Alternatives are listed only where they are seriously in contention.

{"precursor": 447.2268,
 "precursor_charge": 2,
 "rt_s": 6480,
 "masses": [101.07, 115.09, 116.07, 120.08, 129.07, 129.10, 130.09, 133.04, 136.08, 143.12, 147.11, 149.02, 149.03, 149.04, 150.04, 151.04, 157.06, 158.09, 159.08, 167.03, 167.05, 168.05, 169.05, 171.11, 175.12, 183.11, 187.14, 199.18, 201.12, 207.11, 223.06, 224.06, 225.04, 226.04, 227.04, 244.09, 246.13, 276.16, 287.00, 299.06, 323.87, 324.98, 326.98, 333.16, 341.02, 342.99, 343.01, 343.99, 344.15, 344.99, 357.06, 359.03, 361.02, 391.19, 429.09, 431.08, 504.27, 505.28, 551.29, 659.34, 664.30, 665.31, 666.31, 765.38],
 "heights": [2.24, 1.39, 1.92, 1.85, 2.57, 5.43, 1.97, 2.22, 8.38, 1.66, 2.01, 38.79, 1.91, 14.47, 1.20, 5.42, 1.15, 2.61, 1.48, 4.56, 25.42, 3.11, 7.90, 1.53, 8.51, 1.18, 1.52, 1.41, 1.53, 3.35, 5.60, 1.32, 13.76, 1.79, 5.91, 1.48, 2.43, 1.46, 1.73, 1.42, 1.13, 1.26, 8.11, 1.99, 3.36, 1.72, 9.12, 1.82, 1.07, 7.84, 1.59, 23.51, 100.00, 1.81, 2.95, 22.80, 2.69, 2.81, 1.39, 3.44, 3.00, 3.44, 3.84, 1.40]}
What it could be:
1) AGVDQFTR	0.90
From protein: Bm5221 (Bm5221, A0A0H5S023)
Protein positions: 177-184
Residues whose order the peaks leave open: A1-G2, Q5-F6
Assigned peaks:
ion	m/z
y_1	175.12
y_2	276.16
y_4	551.29
y_5	666.31
y_6	765.38
b_2	129.07
y_1-NH3	158.09
a_2	101.07
imm(F)	120.08

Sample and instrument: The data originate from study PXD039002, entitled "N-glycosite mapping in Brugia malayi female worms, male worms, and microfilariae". The biological material was derived from Brugia malayi. Recorded for this sample: material: whole worms; time: adult male; treatment: PNGase F deglycosylation in 18O water; extract: total tryptic peptides (no enrichment). The enzyme used for digestion was trypsin. The instrument in this experiment was Q Exactive.